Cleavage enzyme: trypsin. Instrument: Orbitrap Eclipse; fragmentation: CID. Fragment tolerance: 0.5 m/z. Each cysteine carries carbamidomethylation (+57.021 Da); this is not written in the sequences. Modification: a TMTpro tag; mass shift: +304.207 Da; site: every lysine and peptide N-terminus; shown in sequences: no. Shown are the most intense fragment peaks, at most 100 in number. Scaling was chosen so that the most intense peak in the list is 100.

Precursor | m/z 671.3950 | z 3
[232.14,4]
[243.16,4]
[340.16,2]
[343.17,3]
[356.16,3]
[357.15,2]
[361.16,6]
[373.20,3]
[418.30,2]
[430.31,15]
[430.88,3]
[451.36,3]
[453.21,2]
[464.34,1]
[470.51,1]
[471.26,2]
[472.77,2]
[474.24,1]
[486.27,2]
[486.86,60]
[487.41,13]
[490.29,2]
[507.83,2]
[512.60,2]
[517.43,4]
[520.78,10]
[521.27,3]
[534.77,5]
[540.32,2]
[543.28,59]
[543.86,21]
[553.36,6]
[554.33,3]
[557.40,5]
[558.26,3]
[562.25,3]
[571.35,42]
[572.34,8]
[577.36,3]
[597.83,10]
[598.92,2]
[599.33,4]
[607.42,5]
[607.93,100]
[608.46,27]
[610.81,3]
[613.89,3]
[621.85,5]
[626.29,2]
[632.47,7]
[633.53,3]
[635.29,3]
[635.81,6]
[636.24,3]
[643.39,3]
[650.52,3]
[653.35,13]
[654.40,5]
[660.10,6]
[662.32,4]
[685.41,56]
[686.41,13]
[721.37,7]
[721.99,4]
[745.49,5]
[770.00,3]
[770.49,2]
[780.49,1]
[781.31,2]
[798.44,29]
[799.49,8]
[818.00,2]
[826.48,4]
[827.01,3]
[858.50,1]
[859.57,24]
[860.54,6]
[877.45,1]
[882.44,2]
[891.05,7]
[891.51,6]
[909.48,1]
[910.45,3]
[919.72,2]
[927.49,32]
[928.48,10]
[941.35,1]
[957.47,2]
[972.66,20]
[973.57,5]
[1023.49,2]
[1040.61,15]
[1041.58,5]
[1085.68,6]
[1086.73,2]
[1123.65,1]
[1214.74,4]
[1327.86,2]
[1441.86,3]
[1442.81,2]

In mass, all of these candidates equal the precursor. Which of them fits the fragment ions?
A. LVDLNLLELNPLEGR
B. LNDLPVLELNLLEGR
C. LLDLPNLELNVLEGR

LVDLNLLELNPLEGR, option A.

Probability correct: 0.99
Fragment matches:
232.14  y(2) +GR
361.16  y(3) +E
571.35  y(5) +PL
685.41  y(6) +N
798.44  y(7) +L
927.49  y(8) +E
1040.61  y(9) +L
520.78  y(9)^2
577.36  y(10)^2 +L
418.30  b(1) +L
517.43  b(2) +V
632.47  b(3) +D
745.49  b(4) +L
859.57  b(5) +N
430.31  b(5)^2
972.66  b(6) +L
486.86  b(6)^2
1085.68  b(7) +L
543.28  b(7)^2
1214.74  b(8) +E
607.93  b(8)^2
1327.86  b(9) +L
1441.86  b(10) +N
770.00  b(11)^2 +P
891.05  b(13)^2 +LE
553.36  y(5)-18
572.34  y(5) isotope
633.53  b(3) isotope
686.41  y(6) isotope
799.49  y(7) isotope
860.54  b(5) isotope
928.48  y(8) isotope
973.57  b(6) isotope
1041.58  y(9) isotope
1086.73  b(7) isotope
1442.81  b(10) isotope